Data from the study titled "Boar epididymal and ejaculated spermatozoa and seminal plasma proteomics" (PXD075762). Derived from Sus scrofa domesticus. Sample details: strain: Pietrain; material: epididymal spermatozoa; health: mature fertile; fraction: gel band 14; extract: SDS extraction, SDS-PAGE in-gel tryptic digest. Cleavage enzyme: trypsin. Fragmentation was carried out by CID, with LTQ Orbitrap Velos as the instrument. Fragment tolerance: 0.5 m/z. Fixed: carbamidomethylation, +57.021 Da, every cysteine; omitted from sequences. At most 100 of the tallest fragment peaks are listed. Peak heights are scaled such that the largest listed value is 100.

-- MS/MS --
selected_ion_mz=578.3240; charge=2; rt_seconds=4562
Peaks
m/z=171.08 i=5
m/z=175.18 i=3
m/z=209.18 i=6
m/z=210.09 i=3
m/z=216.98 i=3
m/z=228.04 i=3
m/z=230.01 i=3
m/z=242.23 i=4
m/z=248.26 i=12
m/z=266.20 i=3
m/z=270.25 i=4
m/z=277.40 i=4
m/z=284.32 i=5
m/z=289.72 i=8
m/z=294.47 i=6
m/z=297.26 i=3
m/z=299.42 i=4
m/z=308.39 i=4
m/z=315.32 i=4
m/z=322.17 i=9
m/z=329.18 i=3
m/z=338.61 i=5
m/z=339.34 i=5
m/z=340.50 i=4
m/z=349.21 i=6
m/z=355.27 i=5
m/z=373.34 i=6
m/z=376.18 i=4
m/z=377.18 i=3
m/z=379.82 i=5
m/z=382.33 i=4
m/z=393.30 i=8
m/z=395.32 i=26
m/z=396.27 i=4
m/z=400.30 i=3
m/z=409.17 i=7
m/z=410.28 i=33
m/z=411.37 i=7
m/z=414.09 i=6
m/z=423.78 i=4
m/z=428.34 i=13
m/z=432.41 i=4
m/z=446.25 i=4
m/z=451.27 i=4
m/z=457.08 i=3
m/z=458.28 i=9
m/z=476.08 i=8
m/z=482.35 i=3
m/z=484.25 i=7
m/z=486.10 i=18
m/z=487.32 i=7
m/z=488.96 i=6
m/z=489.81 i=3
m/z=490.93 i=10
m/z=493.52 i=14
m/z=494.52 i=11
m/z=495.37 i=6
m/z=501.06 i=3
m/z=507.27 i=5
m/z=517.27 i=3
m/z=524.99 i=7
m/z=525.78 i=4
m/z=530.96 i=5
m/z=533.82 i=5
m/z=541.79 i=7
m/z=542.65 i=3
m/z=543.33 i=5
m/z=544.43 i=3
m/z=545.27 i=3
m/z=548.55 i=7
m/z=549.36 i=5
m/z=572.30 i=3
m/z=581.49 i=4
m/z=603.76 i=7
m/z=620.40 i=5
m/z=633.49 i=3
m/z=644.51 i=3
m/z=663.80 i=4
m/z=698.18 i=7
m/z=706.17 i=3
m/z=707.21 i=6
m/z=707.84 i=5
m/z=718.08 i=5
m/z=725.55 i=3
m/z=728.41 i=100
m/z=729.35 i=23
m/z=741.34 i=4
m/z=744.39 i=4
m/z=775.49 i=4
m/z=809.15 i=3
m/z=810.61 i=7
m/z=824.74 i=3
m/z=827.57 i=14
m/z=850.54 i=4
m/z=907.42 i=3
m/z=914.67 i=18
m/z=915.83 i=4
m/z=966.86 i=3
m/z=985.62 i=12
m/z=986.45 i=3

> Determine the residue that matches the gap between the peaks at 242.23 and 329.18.
A gap of 86.95 fits serine (S), residue mass 87.03.

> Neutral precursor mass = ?
With 1.00728 as the proton mass, (m/z − 1.00728) × 2 = 1154.633 Da.

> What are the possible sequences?
GLASVFSVFTK
Match confidence: 99%

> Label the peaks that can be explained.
{"728.41": "y6", "410.28": "b5-H2O", "395.32": "y3", "729.35": "y6 13C", "914.67": "y8", "493.52": "y9(2+)", "827.57": "y7", "428.34": "b5", "248.26": "y2", "985.62": "y9", "411.37": "b5-H2O 13C", "242.23": "b3", "581.49": "y5", "915.83": "y8 13C", "396.27": "y3 13C", "986.45": "y9 13C", "644.51": "b7-H2O", "329.18": "b4"}

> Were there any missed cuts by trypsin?
No missed sites.

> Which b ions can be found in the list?
b3, b4 and b5.